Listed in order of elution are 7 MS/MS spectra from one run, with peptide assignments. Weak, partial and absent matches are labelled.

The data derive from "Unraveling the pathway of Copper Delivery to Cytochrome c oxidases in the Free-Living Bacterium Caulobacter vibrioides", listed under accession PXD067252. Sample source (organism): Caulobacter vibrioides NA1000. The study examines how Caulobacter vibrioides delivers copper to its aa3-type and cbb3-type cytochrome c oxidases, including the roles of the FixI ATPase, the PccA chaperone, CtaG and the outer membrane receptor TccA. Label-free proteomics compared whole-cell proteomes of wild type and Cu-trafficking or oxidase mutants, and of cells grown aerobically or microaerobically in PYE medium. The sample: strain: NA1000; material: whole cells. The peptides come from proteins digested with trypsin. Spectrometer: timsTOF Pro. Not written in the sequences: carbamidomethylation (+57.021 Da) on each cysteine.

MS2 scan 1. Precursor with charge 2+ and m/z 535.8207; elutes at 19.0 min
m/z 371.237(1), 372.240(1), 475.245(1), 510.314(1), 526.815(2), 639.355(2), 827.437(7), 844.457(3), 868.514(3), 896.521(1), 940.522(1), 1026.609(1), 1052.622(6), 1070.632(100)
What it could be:
- LLSTERPVR | 90%
Matched peaks: 371.237 y3, 844.457 y7, 896.521 b8, 510.314 y4-NH3, 639.355 y5-NH3, 827.437 y7-NH3, 940.522 y8-NH3, 526.815 parent-H2O++, 1070.632 parent

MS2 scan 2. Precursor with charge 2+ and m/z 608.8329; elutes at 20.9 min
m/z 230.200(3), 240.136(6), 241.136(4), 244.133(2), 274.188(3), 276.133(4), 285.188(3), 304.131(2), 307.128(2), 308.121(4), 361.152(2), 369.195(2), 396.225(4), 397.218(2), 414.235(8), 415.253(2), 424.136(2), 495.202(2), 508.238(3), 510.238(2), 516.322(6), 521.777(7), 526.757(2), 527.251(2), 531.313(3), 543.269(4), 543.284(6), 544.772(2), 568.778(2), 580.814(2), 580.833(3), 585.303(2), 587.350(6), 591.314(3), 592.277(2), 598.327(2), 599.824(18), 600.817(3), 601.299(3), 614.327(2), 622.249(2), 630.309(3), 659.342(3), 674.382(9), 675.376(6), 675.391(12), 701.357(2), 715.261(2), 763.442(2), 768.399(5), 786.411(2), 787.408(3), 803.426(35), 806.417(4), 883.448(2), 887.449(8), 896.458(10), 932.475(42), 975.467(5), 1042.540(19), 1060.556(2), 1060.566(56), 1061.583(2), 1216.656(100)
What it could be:
- GVKEESALEVR | 99%
Matched peaks: 274.188 y2, 516.322 y4, 587.350 y5, 674.382 y6, 803.426 y7, 932.475 y8, 1060.566 y9, 285.188 b3, 414.235 b4, 543.284 b5, 630.309 b6, 701.357 b7, 1042.540 b10, 521.777 b10++, 786.411 y7-NH3, 396.225 b4-H2O, 599.824 parent-H2O++, 1216.656 parent

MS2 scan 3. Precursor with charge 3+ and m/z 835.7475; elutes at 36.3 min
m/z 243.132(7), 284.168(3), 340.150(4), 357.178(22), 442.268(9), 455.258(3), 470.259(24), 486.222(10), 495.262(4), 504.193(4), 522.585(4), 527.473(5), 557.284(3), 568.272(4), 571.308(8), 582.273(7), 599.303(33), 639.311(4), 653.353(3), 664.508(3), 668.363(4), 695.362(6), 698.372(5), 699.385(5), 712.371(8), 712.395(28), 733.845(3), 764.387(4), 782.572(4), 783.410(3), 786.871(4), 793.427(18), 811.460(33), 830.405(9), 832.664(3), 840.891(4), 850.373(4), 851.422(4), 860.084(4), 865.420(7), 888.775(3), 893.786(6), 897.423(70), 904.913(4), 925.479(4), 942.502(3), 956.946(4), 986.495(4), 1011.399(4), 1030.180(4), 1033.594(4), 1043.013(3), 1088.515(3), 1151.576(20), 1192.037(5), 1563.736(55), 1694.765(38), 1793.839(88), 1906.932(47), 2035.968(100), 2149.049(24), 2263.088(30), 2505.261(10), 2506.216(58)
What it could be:
- IENLEIVMPAEDVPGGERPM[Oxidation]HR | 90%
Matched peaks: 712.371 y5, 1151.576 y10, 733.845 y13++, 1563.736 y14, 1694.765 y15, 897.423 y16++, 1906.932 y17, 2035.968 y18, 2149.049 y19, 2263.088 y20, 243.132 b2, 357.178 b3, 470.259 b4, 599.303 b5, 712.395 b6, 811.460 b7, 942.502 b8, 1793.839 b17, 865.420 y16-CH4SO++, 340.150 b3-NH3, 582.273 b5-NH3, 695.362 b6-NH3, 925.479 b8-NH3, 1088.515 b20-H2O++, 442.268 a4, 571.308 a5, 486.222 int(ENLE)

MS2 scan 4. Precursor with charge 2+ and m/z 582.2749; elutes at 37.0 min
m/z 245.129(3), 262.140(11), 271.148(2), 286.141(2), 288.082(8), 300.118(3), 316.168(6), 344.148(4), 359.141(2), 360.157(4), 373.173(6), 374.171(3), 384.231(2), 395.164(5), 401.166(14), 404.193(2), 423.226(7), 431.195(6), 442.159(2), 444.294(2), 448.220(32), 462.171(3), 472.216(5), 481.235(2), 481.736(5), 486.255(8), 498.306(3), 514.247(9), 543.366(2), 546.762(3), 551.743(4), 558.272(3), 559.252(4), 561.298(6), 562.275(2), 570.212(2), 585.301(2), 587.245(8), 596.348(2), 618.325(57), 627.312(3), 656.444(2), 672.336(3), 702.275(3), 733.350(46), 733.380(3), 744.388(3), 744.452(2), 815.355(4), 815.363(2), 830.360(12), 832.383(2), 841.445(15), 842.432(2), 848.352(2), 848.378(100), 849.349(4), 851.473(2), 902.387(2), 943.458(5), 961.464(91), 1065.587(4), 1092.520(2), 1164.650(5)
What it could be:
- AMLDDGLWDK | 99%
Matched peaks: 262.140 y2, 448.220 y3, 561.298 y4, 618.325 y5, 733.350 y6, 848.378 y7, 961.464 y8, 481.235 y8++, 1092.520 y9, 546.762 y9++, 316.168 b3, 431.195 b4, 830.360 y7-H2O, 943.458 y8-H2O, 286.141 int(DGL), 288.082 int(DDG), 344.148 int(LDD), 360.157 int(MLD), 401.166 int(LDDG), 472.216 int(DGLW)

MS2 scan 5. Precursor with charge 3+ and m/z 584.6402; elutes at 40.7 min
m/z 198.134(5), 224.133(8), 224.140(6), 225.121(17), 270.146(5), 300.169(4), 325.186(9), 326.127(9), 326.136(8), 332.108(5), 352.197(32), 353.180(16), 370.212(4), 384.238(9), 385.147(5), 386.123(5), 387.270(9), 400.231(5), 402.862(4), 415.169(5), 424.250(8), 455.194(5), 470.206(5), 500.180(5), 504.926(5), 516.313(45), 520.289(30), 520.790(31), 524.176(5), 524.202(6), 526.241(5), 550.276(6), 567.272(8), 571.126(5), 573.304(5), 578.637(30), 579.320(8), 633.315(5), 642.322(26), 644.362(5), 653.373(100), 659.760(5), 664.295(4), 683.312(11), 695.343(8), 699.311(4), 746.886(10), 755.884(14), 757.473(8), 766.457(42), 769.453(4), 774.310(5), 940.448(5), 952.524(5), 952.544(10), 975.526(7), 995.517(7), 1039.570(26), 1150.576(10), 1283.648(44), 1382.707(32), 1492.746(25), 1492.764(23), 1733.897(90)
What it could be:
- QLQVDESWIHEIVR | 99%
Matched peaks: 387.270 y3, 516.313 y4, 653.373 y5, 766.457 y6, 952.544 y7, 1039.570 y8, 520.289 y8++, 1283.648 y10, 642.322 y10++, 1382.707 y11, 755.884 y12++, 370.212 b3, 633.315 y10-H2O++, 1492.746 y12-H2O, 746.886 y12-H2O++, 224.140 b2-H2O, 225.121 b2-NH3, 352.197 b3-H2O, 353.180 b3-NH3, 567.272 b5-NH3, 695.343 b6-H2O, 578.637 parent-H2O+++, 300.169 int(WI), 332.108 int(DES), 520.790 y8++ isotope

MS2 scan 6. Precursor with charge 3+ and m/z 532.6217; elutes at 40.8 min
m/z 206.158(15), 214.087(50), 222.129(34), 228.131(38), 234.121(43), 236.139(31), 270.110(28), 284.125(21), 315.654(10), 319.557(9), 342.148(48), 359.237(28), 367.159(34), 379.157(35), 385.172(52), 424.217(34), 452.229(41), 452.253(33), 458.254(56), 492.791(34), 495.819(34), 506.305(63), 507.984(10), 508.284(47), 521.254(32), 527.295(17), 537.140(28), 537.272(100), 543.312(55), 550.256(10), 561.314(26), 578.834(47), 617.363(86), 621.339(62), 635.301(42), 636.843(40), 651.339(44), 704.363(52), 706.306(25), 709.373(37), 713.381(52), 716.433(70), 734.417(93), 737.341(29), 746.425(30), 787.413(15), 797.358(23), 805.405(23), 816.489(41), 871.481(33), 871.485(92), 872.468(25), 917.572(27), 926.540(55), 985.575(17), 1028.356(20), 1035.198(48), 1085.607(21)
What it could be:
- GIGPDATIHLDFALR | 99%
Matched peaks: 359.237 y3, 506.305 y4, 621.339 y5, 734.417 y6, 871.481 y7, 492.791 y8++, 1085.607 y9, 543.312 y9++, 578.834 y10++, 713.381 y13++, 228.131 b3, 704.363 y13-H2O++, 270.110 int(GPD), 284.125 int(PDA), 385.172 int(PDAT)

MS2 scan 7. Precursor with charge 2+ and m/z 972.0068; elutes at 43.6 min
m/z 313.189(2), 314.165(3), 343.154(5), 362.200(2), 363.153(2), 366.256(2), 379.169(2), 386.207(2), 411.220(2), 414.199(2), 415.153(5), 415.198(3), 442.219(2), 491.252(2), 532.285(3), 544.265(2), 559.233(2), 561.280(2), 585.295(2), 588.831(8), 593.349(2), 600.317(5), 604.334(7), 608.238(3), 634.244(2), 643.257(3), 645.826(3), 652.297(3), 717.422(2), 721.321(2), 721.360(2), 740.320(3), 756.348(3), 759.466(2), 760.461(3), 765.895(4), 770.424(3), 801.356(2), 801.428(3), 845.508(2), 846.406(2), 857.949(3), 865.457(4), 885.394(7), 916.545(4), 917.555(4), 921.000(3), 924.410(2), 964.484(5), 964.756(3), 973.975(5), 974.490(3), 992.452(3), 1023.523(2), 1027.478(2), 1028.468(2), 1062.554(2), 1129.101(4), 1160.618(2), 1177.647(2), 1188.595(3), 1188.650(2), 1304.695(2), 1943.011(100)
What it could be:
- DLNANDLEAAAKIIEGSAK | 45%
- DLNANDIEAAAKIIEGSAK | 45%
Mass alone cannot separate the I and L versions.
Matched peaks, taking the likeliest candidate: 362.200 y4, 491.252 y5, 604.334 y6, 717.422 y7, 845.508 y8, 916.545 y9, 857.949 y17++, 343.154 b3, 414.199 b4, 643.257 b6, 756.348 b7, 885.394 b8, 1027.478 b10, 1943.011 parent, 917.555 y9 isotope